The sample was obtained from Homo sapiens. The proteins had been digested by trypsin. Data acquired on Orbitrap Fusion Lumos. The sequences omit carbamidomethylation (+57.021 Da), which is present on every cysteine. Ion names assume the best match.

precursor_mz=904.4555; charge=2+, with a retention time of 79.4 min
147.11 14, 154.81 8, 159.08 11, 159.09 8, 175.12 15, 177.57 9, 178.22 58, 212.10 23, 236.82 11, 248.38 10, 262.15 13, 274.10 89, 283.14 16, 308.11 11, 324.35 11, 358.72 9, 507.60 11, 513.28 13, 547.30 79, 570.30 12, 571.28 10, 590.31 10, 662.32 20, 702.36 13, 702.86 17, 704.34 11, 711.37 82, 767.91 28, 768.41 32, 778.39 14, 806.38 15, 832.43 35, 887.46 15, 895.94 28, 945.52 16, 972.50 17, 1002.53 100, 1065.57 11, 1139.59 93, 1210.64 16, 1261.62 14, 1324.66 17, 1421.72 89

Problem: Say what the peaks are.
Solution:
1002.53 y9
1139.59 y10
1421.72 y13
274.10 b3
711.37 y13^2+
547.30 y4
832.43 y7
768.41 y14^2+ isotope
767.91 y14^2+
895.94 prec-NH3^2+
212.10 internal PN
662.32 y5
702.86 y13-NH3^2+
1324.66 y12
945.52 y8
283.14 internal PNA
1210.64 y11
806.38 b8
175.12 y1
778.39 a8
1261.62 b13
262.15 y2
702.36 y13-H2O^2+
570.30 y10^2+
159.08 b2
159.09 imm W

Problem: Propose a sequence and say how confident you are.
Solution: SADLPNAHGLAVDWVSR
Conf.: secure